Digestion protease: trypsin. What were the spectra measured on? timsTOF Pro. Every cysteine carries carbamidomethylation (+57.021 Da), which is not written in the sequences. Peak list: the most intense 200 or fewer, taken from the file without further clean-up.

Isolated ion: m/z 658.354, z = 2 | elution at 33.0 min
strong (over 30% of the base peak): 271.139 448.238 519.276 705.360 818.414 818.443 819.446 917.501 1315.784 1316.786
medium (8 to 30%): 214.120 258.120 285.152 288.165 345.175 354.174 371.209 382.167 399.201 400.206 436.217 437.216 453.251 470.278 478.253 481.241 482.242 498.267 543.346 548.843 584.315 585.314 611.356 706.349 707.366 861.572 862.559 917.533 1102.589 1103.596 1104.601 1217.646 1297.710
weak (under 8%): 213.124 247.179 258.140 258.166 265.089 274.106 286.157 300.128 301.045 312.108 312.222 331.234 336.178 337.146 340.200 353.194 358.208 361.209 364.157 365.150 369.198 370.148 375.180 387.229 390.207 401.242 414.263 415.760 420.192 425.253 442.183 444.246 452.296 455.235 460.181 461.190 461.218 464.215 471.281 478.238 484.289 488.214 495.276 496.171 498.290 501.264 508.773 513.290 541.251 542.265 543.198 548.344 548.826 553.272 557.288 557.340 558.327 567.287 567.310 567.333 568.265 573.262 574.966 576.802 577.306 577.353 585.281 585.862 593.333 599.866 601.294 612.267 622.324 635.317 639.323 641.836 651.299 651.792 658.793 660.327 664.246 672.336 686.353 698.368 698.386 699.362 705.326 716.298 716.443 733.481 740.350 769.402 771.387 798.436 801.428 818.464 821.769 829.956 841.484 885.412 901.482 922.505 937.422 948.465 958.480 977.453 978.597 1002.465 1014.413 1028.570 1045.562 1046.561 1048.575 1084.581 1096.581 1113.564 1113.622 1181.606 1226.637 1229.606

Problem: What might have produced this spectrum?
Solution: VNGQVIWASDVK [very strong]

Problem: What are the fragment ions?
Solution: 361.209 y3, 448.238 y4, 519.276 y5, 705.360 y6, 818.443 y7, 917.501 y8, 1045.562 y9, 1102.589 y10, 214.120 b2, 271.139 b3, 399.201 b4, 498.267 b5, 611.356 b6, 501.264 y5-H2O, 801.428 y7-NH3, 1084.581 y10-H2O, 382.167 b4-NH3, 481.241 b5-NH3, 593.333 b6-H2O, 300.128 internal NGQ, 371.209 internal IWA, 460.181 internal WASD, 470.278 internal VIWA, 400.206 b4+i, 471.281 internal VIWA+i, 819.446 y7+i, 1046.561 y9+i, 1103.596 y10+i, 1104.601 y10+2i